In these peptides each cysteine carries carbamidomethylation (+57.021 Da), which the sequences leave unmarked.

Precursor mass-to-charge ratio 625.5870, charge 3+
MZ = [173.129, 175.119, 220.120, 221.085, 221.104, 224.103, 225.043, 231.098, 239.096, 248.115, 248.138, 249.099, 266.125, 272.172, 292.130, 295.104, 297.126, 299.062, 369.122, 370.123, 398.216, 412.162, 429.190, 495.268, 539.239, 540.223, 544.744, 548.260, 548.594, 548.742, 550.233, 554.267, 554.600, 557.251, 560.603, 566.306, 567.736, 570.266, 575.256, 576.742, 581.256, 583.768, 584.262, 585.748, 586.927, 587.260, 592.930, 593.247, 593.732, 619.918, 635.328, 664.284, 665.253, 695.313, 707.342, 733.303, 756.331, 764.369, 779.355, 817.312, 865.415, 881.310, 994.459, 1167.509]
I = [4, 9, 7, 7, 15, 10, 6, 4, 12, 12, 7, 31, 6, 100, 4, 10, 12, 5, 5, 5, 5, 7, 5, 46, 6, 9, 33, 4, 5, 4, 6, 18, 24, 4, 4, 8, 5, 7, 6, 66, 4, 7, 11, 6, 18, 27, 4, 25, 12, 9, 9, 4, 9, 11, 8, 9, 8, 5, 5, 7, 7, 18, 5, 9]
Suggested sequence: QHYQKETES[+79.9663]APGS[+79.9663]PR (high)
Theoretical neutral mass: 1873.7397 Da
Error: -0.3 ppm
Cleavages seen: 7 of 14
Measured neutral mass: 1873.739 Da
Peaks accounted for: 175.119 is y1, 231.098 is internal ET, 248.115 is b2-H2O, 248.138 is y5-H3PO4++, 249.099 is b2-NH3, 266.125 is b2, 272.172 is y2, 292.130 is internal YQ, 297.126 is y5++, 398.216 is y4-H3PO4, 412.162 is b3-NH3, 429.190 is b3, 495.268 is y5-H3PO4, 539.239 is b4-H2O, 540.223 is b4-NH3, 557.251 is b4, 566.306 is y6-H3PO4, 592.930 is precursor-H3PO4+++, 593.247 is y5, 619.918 is precursor-NH3+++, 664.284 is y6, 733.303 is y7-H3PO4, 756.331 is y13-H3PO4++

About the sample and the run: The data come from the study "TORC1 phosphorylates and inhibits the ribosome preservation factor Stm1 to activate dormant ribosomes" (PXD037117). Species listed for the study: Saccharomyces cerevisiae and Homo sapiens. The sample: extract: phosphopeptides (Fe(III)-IMAC enrichment). Acquired on Orbitrap Fusion Lumos.